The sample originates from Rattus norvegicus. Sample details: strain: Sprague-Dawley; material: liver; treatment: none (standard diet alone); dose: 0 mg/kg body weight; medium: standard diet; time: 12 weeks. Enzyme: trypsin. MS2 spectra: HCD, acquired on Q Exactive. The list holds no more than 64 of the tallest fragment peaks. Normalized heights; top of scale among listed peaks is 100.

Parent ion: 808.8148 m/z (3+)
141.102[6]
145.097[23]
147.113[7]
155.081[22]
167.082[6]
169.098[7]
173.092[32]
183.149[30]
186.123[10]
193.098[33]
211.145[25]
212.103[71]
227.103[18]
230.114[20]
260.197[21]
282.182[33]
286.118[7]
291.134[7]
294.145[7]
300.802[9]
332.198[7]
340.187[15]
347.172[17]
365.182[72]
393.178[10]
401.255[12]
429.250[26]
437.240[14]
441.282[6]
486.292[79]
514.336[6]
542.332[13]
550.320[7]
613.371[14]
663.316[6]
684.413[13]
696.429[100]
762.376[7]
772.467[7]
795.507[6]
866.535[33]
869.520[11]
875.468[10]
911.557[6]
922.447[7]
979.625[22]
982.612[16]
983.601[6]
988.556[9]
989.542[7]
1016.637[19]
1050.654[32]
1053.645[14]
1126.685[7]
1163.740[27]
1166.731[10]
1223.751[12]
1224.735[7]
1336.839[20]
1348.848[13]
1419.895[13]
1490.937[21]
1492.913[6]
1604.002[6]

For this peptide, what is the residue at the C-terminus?
Lysine, K.

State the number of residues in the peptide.
It contains 23 residues.

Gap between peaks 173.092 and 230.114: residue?
The gap equals 57.022 and corresponds to glycine (G), which has a residue mass of 57.021.

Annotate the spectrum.
147.113: y1
260.197: y2
486.292: y4
696.429: y6
866.535: y8
979.625: y9
1050.654: y10
1163.740: y11
1348.848: y12
1419.895: y13
1490.937: y14
1604.002: y15
911.557: y17²⁺
1016.637: y19²⁺
1126.685: y21²⁺
173.092: b2
230.114: b3
393.178: b4
155.081: b2-H2O
212.103: b3-H2O
145.097: a2
365.182: a4
183.149: PL-CO internal
211.145: PL internal
227.103: PE internal
282.182: PLA internal
332.198: LAF internal
340.187: LPE internal
429.250: PLAF internal
437.240: PLPE internal
441.282: IAAK(+57.02) internal
542.332: PLAFI internal
550.320: PLPEI internal
613.371: PLAFIA internal

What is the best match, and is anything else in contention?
{"ATGYPLAFIAAK(+57.02)IALGIPLPEIK": "90%"}

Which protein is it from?
Carbamoyl-phosphate synthase [ammonia], mitochondrial (Cps1, P07756), residues 729 to 751.